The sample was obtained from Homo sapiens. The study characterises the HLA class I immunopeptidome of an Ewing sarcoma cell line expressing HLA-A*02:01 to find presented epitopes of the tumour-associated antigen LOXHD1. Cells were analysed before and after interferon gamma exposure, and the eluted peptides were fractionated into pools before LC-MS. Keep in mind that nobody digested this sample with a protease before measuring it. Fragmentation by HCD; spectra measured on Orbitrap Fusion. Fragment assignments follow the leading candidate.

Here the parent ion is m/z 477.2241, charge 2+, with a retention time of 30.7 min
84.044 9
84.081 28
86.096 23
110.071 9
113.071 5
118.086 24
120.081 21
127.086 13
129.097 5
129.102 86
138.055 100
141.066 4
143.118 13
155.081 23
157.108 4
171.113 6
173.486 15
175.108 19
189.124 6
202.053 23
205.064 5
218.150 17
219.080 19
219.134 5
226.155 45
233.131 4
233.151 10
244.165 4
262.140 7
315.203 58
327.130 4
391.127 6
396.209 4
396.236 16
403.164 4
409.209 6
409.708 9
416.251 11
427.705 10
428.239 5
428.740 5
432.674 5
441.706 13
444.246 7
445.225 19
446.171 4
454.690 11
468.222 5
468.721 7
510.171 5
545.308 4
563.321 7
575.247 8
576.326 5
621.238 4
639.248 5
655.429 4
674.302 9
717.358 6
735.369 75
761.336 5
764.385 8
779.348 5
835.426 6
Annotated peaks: 218.150 [y2], 315.203 [y3], 416.251 [y4], 563.321 [y5], 735.369 [y7], 441.706 [y8^2+], 219.080 [b2], 391.127 [b4], 639.248 [b6], 545.308 [y5-H2O], 717.358 [y7-H2O], 409.708 [y8-CH4SO^2+], 155.081 [b2-CH4SO], 327.130 [b4-CH4SO], 575.247 [b6-CH4SO], 621.238 [b6-H2O], 445.225 [prec-CH4SO^2+], 468.222 [prec-H2O^2+], 84.081 [immonium K-NH3], 120.081 [immonium F]
Candidates:
- AM[+15.9949]GDFTPKA	99%
Mods: oxidation on M2
Formula: C41H64N10O14S
Calculated monoisotopic mass: 952.4324 Da
Explained intensity: 37%
Cleavages seen: 6 of 8
Measured neutral mass: 952.434 Da